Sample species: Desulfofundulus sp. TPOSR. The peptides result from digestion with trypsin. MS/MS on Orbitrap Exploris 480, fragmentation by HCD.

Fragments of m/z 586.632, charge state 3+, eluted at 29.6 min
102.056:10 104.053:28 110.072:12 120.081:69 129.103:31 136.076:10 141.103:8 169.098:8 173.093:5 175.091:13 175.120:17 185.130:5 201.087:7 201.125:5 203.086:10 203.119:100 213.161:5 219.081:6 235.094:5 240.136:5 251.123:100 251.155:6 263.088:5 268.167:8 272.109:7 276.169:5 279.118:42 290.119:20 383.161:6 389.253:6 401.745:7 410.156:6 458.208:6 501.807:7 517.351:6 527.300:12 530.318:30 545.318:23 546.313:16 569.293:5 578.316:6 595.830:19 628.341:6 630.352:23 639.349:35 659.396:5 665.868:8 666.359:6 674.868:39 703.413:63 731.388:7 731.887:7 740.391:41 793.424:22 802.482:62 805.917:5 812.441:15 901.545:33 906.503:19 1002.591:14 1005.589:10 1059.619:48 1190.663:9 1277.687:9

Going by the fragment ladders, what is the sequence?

With a charge of 3+, the precursor at m/z 586.632 amounts to 1756.874 Da as a neutral molecule.

y ions: C-terminus first, starting mass water plus a proton (19.018):
y1 175.120: +156.102 = R
y2 276.169: +101.049 = T
y3 389.253: +113.084 = L/I
y4 517.351: +128.098 = K
y(n) 703.413: +186.062 = a gap, perhaps W, or A + D, or E + G
y(n) 802.482: +99.069 = V
y(n) 901.545: +99.063 = V
y(n) 1002.591: +101.046 = T
y(n) 1059.619: +57.028 = G
y(n) 1190.663: +131.044 = M
y(n) 1277.687: +87.024 = S
MH+ - last y ion: 480.19 = unidentified residues

b series | from N-terminus | start H+ (1.007):
b2 279.118: +278.111 = a gap, perhaps F + M
b3 410.156: +131.038 = M

From b 410.156, y 1277.687 and the neutral mass: 71.05 = A

Combined: [278.111]MASMGTVV[186.062]KLTR. These steps give only the mass of each gap. I and L are not distinguished.

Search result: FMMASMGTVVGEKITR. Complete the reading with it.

278.111: FM, 278.109 by calculation
186.062: GE, 186.064 by calculation
Its calculated mass is 1756.867 Da, and the precursor gives 1756.874.

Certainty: near certain
Assignments:
102.056: E immonium
104.053: M immonium
120.081: F immonium
175.091: MA-CO internal
175.120: y1
201.125: TV internal
203.086: MA internal
219.081: SM internal
235.094: MM-CO internal
251.123: a2
263.088: MM internal
272.109: MAS-H2O internal
276.169: y2
279.118: b2
290.119: MAS internal
389.253: y3
401.745: y7²⁺
410.156: b3
501.807: y9²⁺
517.351: y4
530.318: y10²⁺
595.830: y11²⁺
630.352: y12-H2O²⁺
639.349: y12²⁺
665.868: y13-H2O²⁺
666.359: y13-NH3²⁺
674.868: y13²⁺
703.413: y6
731.388: y14-H2O²⁺
731.887: y14-NH3²⁺
740.391: y14²⁺
802.482: y7
805.917: y15²⁺
901.545: y8
1002.591: y9
1059.619: y10
1190.663: y11
1277.687: y12